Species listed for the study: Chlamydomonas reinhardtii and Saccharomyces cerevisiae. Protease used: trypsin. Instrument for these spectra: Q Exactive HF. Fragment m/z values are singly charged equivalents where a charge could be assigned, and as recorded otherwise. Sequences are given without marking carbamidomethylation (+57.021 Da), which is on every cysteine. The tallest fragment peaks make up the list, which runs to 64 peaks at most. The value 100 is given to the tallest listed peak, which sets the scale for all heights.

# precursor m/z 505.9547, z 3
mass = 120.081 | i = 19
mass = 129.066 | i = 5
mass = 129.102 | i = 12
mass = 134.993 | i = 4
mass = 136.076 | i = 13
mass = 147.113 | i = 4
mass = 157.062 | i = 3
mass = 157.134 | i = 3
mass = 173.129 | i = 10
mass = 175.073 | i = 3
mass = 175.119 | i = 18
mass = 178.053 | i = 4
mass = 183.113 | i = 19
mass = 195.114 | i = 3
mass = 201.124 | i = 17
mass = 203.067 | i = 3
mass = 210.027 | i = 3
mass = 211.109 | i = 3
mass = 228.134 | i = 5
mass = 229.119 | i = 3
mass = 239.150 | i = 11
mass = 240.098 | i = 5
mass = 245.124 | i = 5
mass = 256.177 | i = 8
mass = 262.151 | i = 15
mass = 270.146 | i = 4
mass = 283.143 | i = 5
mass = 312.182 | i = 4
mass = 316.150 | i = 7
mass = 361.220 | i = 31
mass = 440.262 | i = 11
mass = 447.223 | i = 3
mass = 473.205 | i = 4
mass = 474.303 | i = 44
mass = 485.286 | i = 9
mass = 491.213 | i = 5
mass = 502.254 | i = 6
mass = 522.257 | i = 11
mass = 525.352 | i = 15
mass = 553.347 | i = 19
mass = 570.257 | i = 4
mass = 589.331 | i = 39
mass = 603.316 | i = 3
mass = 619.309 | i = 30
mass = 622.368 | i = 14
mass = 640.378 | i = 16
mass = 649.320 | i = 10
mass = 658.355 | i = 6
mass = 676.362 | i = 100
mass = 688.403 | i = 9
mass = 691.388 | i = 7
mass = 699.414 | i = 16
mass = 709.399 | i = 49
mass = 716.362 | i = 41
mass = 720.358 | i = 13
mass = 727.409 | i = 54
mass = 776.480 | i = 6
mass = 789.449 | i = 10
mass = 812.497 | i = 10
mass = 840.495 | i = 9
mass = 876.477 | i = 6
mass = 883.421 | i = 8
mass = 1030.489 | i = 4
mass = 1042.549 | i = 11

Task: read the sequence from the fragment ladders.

For precursor m/z 505.9547 and charge 3+: neutral mass 1514.842 Da.

Stepping through the y ions from the C-terminus, beginning from water plus a proton (19.018):
y1 175.119: +156.101 = R
y2 262.151: +87.032 = S
y3 361.220: +99.069 = V
y4 474.303: +113.083 = L/I
y5 589.331: +115.028 = D
y6 676.362: +87.031 = S
y7 789.449: +113.087 = L/I
y8 876.477: +87.028 = S
Spacing between the final y ion and MH+: 639.37 = a gap that this step does not resolve

b ladder (N-terminus first), start = proton (1.007):
b2 256.177: +255.170 = a gap that could be R + V
b4 440.262: +184.085 = a gap that could be P + S
b5 553.347: +113.085 = L/I
b6 640.378: +87.031 = S
b7 727.409: +87.031 = S
b8 840.495: +113.086 = L/I
b10 1042.549: +202.054 = a gap that could be D + S

So far the sequence reads [255.170 Da][184.085 Da]LSSLSDLVSR, with masses in place of the unread parts. L = Leu or Ile.

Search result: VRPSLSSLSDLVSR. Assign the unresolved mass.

VR weighs 255.170, for the gap of 255.170.
PS weighs 184.085, for the gap of 184.085.
Its calculated mass is 1514.842 Da, and the precursor gives 1514.842.

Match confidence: very high
Annotation: 175.12 [y1 +R] | 262.15 [y2 +S] | 361.22 [y3 +V] | 474.30 [y4 +L] | 589.33 [y5 +D] | 676.36 [y6 +S] | 789.45 [y7 +L] | 876.48 [y8 +S] | 256.18 [b2 +VR] | 440.26 [b4 +PS] | 553.35 [b5 +L] | 640.38 [b6 +S] | 727.41 [b7 +S] | 840.50 [b8 +L] | 1042.55 [b10 +SD] | 245.12 [y2-NH3] | 658.36 [y6-H2O] | 239.15 [b2-NH3] | 120.08 [b2-NH3(2+)] | 622.37 [b6-H2O] | 312.18 [b6-NH3(2+)] | 709.40 [b7-H2O] | 525.35 [a5] | 699.41 [a7] | 812.50 [a8] | 157.06 [internal SS-H2O] | 173.13 [internal SL-CO] | 175.07 [internal SS] | 183.11 [internal SL-H2O] | 201.12 [internal SL] | 203.07 [internal SD] | 229.12 [internal DL] | 316.15 [internal LSD]